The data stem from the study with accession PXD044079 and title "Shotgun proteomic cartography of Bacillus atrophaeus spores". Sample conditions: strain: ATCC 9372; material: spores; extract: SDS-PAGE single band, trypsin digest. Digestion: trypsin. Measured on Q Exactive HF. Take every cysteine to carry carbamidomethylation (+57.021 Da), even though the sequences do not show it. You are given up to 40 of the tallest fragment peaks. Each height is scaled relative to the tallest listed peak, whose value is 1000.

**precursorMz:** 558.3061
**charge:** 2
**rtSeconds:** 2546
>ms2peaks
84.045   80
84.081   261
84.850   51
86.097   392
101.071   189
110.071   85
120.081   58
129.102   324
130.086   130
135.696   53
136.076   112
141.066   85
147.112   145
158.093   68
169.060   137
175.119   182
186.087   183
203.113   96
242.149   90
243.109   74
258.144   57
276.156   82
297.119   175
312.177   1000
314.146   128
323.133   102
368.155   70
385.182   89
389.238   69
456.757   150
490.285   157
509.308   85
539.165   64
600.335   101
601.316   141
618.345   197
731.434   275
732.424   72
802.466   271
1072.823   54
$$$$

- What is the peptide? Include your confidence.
  1. ANQAIQTLEK (99%)

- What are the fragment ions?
  84.045 imm(E-H2O) | 84.081 imm(K-NH3) | 86.097 imm(L/I) | 101.071 imm(Q) | 129.102 y(1)-H2O+ | 130.086 y(1)-NH3+ | 147.112 y(1)+ | 158.093 a(2)+ | 169.060 b(2)-NH3+ | 186.087 b(2)+ | 242.149 internal IQ | 243.109 internal NQ | 258.144 y(2)-H2O+ | 276.156 y(2)+ | 297.119 b(3)-NH3+ | 314.146 b(3)+ | 368.155 b(4)-NH3+ | 385.182 b(4)+ | 389.238 y(3)+ | 456.757 y(8)-H2O++ | 490.285 y(4)+ | 600.335 y(5)-H2O+ | 601.316 y(5)-NH3+ | 618.345 y(5)+ | 731.434 y(6)+ | 802.466 y(7)+

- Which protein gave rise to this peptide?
  DNA integrity scanning protein DisA (disA, A0ABN3ZKN8), residues 156 to 165.

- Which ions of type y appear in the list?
  y1, y2, y3, y4, y5, y6 and y7.

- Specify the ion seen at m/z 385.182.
  That's b(4)+ at m/z 385.182, in other words the first 4 residues (ANQA), charge 1+.